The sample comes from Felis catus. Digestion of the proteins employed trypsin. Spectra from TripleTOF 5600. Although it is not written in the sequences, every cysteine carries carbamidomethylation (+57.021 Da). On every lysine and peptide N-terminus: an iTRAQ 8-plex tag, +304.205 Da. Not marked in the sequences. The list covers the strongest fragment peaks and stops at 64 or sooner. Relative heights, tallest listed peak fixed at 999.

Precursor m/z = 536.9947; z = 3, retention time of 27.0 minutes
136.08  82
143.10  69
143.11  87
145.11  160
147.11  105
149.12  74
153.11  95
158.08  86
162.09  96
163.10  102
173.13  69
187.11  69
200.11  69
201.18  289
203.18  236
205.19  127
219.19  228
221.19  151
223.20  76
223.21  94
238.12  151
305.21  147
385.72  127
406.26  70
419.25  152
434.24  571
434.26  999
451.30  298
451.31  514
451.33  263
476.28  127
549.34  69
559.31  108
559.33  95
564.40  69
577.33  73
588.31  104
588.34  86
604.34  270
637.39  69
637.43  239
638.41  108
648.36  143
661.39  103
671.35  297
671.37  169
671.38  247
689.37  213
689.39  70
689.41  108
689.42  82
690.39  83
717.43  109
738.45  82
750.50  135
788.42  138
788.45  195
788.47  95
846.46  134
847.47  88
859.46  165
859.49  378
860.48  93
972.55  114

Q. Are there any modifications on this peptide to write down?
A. The answer is no.

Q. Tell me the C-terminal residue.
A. The residue is lysine (K).

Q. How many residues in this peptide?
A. It contains 10 residues.

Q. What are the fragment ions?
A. y1 +K 451.31, y3 +VS 637.43, y4 +L 750.50, b1 +E 434.26, b3 +PG 588.34, b4 +T 689.37, b5 +V 788.45, b6 +A 859.49, b7 +L 972.55, b4-H2O 671.37, a1 406.26

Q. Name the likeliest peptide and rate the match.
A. EPGTVALVSK
Confidence in the match: secure
Other candidates: none

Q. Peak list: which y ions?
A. y1, y3 and y4.

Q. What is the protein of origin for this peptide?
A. GrpE protein homolog (GRPEL1, A0ABI7ZW97), residues 187 to 196.

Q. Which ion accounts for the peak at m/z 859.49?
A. Peak m/z 859.49 -> b6: the first 6 residues (EPGTVA), charge 1+.